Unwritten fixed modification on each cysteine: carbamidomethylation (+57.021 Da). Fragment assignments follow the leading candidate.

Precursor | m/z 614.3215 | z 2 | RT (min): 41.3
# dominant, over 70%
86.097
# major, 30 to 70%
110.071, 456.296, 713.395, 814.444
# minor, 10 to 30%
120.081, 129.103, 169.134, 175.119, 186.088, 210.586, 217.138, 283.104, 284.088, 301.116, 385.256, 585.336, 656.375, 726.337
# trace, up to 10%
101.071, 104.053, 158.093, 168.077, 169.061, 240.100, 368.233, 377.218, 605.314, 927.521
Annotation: 86.097 = imm L/I | 101.071 = a1 | 158.093 = a2 | 168.077 = b2-H2O | 169.061 = b2-NH3 | 175.119 = y1 | 186.088 = b2 | 283.104 = b3-H2O | 284.088 = b3-NH3 | 301.116 = b3 | 368.233 = y3-NH3 | 385.256 = y3 | 456.296 = y4 | 585.336 = y5 | 605.314 = prec-H2O(2+) | 656.375 = y6 | 713.395 = y7 | 814.444 = y8 | 927.521 = y9
Putative peptide: QGDLTGAEAPLR - 0.99
Matched intensity: 73% | Bonds covered: 9 of 11

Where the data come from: Species: Toxoplasma gondii RH. Sample details: strain: RH; material: tachyzoites (purified from human foreskin fibroblasts); treatment: biotin 160 µM; time: 18 h; medium: D10 medium on human foreskin fibroblasts; extract: streptavidin pull-down of biotinylated proteins, on-bead trypsin digest. Digested with trypsin. The instrument used was Q Exactive.